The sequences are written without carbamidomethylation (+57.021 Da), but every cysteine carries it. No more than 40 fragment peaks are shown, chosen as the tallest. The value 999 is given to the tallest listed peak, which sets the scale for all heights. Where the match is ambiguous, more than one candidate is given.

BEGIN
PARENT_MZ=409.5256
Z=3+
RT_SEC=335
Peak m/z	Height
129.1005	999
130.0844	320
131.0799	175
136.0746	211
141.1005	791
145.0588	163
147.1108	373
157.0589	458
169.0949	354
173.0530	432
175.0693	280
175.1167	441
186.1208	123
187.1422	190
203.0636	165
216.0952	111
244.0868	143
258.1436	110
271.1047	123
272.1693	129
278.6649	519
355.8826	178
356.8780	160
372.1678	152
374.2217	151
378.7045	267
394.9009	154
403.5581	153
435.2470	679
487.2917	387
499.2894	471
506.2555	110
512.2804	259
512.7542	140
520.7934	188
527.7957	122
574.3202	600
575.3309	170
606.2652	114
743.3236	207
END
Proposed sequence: SDPAIHDSQEK [90%]
Mods: none | Elemental formula: C50H79N15O21 | Observed mass: 1225.555 Da | Stretches of unproven order: S1-D2, P3-I5, D7-E10
Fragment matches: y1 = 147.1108, y5 = 606.2652, y6 = 743.3236, y6^2+ = 372.1678, y9^2+ = 512.7542, b2 = 203.0636, y1-H2O = 129.1005, y1-NH3 = 130.0844, y2-H2O = 258.1436, a2 = 175.0693

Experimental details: Material from Arabidopsis thaliana was analysed. The proteins underwent trypsin digestion. The instrument in this experiment was Orbitrap Exploris 480; ions were fragmented by HCD.